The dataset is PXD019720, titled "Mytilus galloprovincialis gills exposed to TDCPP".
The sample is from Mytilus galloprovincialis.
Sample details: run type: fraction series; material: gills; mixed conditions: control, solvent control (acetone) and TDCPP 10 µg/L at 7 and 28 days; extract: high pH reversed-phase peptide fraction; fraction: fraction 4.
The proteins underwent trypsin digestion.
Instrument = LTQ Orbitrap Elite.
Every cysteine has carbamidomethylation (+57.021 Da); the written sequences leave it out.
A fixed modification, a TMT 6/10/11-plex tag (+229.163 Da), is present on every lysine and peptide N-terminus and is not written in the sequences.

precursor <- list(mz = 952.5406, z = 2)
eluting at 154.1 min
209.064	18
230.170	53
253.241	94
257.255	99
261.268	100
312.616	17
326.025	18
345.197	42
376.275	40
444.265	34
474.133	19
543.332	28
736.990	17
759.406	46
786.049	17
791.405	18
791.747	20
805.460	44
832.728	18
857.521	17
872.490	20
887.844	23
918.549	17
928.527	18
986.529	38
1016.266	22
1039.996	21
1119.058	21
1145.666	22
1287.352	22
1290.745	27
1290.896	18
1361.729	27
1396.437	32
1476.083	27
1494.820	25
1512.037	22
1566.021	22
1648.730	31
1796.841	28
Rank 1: DVVSELNIGSGIDK
Chance of being right: 0.99
Other candidates: none close
Mass error: -0.1 ppm; Bonds covered: 8 of 13; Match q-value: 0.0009; Protein: Collagen, type VI, alpha (MGAL_10B046108, A0A8B6EL31); Observed mass: 1903.067 Da; Residues whose order the peaks leave open: S4-E5, G9-D13
Assigned peaks: 230.170 = cleaved tag; 345.197 = b1; 376.275 = y1; 444.265 = b2; 543.332 = b3; 759.406 = b5; 805.460 = y6; 872.490 = b6; 918.549 = y7; 986.529 = b7; 1145.666 = y9